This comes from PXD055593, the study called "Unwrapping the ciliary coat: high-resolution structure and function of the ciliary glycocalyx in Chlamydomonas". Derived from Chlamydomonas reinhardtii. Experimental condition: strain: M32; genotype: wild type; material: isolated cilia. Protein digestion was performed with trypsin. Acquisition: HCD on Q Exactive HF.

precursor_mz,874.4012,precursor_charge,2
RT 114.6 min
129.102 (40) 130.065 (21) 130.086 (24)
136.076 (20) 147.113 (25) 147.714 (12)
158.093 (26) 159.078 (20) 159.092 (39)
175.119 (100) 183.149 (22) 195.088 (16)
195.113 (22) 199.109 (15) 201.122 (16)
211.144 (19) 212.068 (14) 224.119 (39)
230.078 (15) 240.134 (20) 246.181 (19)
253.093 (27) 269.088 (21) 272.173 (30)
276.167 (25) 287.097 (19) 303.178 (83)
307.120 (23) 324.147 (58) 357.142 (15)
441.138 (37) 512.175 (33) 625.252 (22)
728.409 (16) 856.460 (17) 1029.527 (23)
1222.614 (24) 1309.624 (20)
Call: WHDSTAMLSAMVDQR
Confidence: more likely than not
Fragment matches: 158.093 (y1-NH3), 159.092 (imm(W)), 175.119 (y1), 303.178 (y2), 324.147 (b2), 1222.614 (y11), 1309.624 (y12)